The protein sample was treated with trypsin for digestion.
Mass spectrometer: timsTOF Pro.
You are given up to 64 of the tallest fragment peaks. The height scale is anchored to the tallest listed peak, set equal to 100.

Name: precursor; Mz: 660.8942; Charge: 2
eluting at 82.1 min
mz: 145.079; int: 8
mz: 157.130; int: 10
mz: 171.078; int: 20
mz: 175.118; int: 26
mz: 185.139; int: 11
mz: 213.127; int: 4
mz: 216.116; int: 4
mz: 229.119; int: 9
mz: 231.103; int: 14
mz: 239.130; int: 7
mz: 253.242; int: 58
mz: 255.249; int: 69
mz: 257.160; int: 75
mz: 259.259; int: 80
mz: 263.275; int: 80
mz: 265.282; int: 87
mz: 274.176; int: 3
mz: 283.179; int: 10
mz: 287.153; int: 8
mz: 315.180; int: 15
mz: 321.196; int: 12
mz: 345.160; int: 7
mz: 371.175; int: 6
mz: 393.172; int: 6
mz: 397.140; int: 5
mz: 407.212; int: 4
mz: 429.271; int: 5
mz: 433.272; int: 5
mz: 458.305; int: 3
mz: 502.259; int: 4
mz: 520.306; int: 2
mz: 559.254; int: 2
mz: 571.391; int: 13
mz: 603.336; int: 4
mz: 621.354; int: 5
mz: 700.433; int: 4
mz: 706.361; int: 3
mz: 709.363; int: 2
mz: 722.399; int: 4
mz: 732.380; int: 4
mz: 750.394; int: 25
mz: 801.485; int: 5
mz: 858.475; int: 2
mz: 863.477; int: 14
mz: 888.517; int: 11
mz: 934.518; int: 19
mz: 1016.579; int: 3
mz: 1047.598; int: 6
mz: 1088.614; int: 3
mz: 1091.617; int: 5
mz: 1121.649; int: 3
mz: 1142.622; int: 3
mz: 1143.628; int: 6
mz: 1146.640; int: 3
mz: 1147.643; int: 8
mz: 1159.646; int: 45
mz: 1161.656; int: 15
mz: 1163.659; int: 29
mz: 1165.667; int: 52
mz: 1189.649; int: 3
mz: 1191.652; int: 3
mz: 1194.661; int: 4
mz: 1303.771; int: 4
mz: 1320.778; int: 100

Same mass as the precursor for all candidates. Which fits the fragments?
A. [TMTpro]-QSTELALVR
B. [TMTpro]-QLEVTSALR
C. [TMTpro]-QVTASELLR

Option: A; peptide: [TMTpro]-QSTELALVR.

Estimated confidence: very strong
Fragment ions: 1320.778 precursor; 257.160 y2-NH3; 175.118 y1; 750.394 b4; 934.518 b6; 863.477 b5; 571.391 y5; 888.517 y8; 1047.598 b7; 433.272 b1; 621.354 b3; 801.485 y7; 732.380 b4-H2O; 603.336 b3-H2O; 700.433 y6; 722.399 a4; 458.305 y4; 520.306 b2